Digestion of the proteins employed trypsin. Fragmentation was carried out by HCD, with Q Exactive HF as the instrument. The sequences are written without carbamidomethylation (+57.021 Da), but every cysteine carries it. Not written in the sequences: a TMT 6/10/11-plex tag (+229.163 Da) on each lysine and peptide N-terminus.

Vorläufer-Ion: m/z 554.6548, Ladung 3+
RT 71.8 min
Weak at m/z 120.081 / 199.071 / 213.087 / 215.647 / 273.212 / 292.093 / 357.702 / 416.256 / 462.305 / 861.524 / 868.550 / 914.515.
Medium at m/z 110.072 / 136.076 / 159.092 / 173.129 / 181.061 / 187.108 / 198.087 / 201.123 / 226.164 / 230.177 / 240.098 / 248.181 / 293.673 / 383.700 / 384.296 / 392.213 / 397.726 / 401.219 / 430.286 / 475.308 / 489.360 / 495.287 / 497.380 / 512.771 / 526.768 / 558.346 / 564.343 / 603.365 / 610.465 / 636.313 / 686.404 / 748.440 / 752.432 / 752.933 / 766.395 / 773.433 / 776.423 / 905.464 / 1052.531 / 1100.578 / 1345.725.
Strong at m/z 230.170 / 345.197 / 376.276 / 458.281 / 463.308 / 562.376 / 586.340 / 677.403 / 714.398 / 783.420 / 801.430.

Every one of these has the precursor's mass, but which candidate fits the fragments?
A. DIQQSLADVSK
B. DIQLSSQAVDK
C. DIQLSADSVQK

Option A, DIQQSLADVSK. How many b and y ions match? 13 for A, 4 for B and 4 for C.

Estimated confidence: firm, 99%
Annotated peaks:
SL-CO internal	173.13
VS internal	187.11
SL internal	201.12
cleaved tag	230.17
b1	345.20
y1	376.28
a2	430.29
b2	458.28
y2	463.31
a3	558.35
y3	562.38
b3	586.34
y4	677.40
a4	686.40
b4	714.40
y5	748.44
a5	773.43
b5-H2O	783.42
b5	801.43
y6	861.52
b6	914.52
b8	1100.58